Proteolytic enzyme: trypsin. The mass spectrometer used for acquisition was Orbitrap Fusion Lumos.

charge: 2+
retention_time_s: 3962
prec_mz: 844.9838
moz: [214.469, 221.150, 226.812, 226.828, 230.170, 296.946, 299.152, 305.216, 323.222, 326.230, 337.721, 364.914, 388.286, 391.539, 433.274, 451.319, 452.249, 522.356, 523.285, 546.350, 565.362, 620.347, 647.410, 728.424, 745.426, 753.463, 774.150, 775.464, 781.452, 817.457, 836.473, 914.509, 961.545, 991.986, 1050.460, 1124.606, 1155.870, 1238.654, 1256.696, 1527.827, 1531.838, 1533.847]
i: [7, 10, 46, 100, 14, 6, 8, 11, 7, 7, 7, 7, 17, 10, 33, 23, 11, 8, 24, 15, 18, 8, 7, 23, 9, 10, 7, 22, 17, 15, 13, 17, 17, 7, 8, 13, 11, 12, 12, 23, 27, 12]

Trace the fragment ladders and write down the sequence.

Neutral mass 1687.953 Da (precursor m/z 844.9838, 2+).

Here is the y series, read from the C-terminus and starting from water plus a proton (19.018):
y1 451.319: +432.301 = K(+304.21)
y2 565.362: +114.043 = N
y3 728.424: +163.062 = Y
y4 914.509: +186.085 = W
y? 1256.696: +342.187 = a gap (could be R + W, in either order)
Gap from the last y ion to MH+: 432.26 = Q with the terminal +304.21

The b-ion series, read from the N-terminus, with a start of 1.007 (one proton):
b1 433.274: +432.267 = Q with the terminal +304.21
b2 546.350: +113.076 = L/I
b3 647.410: +101.060 = T
b4 775.464: +128.054 = Q
b5 961.545: +186.081 = W
b6 1124.606: +163.061 = Y
b7 1238.654: +114.048 = N
Last b ion to whole peptide (MH+, less water): 432.30 = K(+304.21)

The peptide (tmtpro)-QLTQWYNK(tmtpro) is the match, with a theoretical mass of 1687.954 Da. Note that the steps do not separate L from I.

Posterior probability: 99%
Fragment matches:
433.274 b1
451.319 y1
728.424 y3
775.464 b4
565.362 y2
961.545 b5
914.509 y4
546.350 b2
836.473 precursor-NH3++
1124.606 b6
1238.654 b7
1256.696 y7
305.216 cleaved tag
620.347 y7-NH3++
647.410 b3